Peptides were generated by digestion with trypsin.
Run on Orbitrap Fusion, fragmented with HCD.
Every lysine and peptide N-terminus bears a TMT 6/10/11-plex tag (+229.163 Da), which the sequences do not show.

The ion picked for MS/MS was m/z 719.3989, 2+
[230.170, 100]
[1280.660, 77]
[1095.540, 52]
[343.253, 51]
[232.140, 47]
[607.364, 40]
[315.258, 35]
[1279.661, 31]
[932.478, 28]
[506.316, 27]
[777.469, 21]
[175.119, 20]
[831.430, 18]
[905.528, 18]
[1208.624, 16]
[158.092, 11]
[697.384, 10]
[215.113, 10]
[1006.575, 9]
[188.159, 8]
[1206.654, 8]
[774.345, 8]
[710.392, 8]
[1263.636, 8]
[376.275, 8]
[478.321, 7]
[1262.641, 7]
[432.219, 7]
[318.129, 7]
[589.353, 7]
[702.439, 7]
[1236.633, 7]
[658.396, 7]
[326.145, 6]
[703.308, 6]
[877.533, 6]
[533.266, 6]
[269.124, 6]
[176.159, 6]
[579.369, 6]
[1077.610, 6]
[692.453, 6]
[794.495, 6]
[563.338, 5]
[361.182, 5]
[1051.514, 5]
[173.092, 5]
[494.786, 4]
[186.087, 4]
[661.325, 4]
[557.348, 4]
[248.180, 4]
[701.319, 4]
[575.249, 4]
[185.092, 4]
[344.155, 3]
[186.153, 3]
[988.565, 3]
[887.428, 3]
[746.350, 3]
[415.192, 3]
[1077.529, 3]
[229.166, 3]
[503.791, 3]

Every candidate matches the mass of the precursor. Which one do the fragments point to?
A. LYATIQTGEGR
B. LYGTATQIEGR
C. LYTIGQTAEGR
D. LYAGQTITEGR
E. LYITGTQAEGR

LYTIGQTAEGR, listed as C. b and y ions with a match: 9 for A, 10 for B, 17 for C, 9 for D and 13 for E.

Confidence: 99%
Peak identities:
- 158.092: y1-NH3
- 173.092: int TA
- 175.119: y1
- 186.087: int GQ
- 215.113: y2-NH3
- 230.170: tag ion
- 232.140: y2
- 315.258: a1
- 343.253: b1
- 344.155: y3-NH3
- 361.182: y3
- 415.192: y4-NH3
- 432.219: y4
- 478.321: a2
- 506.316: b2
- 533.266: y5
- 579.369: a3
- 589.353: b3-H2O
- 607.364: b3
- 661.325: y6
- 701.319: y7-NH3
- 702.439: b4-H2O
- 710.392: p-H2O^2+
- 777.469: b5
- 831.430: y8
- 877.533: a6
- 905.528: b6
- 932.478: y9
- 988.565: b7-H2O
- 1006.575: b7
- 1077.529: y10-H2O
- 1077.610: b8
- 1095.540: y10
- 1206.654: b9